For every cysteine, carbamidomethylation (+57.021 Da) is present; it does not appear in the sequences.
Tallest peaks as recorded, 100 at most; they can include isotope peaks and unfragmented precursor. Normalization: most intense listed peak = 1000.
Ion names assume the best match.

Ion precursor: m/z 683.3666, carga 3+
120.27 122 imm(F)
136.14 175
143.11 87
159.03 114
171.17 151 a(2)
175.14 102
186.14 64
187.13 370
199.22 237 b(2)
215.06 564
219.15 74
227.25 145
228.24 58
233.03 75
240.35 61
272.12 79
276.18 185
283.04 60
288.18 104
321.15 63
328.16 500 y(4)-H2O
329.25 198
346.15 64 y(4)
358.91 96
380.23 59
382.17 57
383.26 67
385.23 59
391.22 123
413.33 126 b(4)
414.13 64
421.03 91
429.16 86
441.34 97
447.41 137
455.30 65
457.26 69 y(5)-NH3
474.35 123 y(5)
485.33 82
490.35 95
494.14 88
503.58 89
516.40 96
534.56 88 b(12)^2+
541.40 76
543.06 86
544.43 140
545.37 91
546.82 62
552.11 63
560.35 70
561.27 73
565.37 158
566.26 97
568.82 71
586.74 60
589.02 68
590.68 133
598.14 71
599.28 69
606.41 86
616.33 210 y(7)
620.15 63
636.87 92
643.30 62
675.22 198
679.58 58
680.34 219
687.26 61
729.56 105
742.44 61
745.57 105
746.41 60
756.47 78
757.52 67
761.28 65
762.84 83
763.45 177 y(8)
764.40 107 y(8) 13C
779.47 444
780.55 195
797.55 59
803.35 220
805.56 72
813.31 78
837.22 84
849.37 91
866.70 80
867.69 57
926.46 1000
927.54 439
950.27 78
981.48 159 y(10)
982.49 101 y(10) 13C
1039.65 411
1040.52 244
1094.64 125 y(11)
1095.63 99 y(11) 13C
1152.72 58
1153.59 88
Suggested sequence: VVVDVGAGSGILSMFAAQAGAK
Estimated probability: 90%
Close rivals: none
Modifications: none | Elemental formula: C90H150N24O28S | Calculated monoisotopic mass: 2047.0772 Da | Error: +0.4 ppm | Bond coverage: 8 of 21 | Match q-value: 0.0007

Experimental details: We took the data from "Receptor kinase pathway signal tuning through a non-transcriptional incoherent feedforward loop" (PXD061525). Sampled organism(s): Arabidopsis thaliana. The sample: treatment: mock; material: seedlings; time: 2 h treatment; extract: anti-GFP immunoprecipitate, MAKR5 gel band 60-100 kDa. Digestion was done with trypsin. Acquired on Orbitrap Fusion. Expect fragment mass errors of up to 0.5 m/z.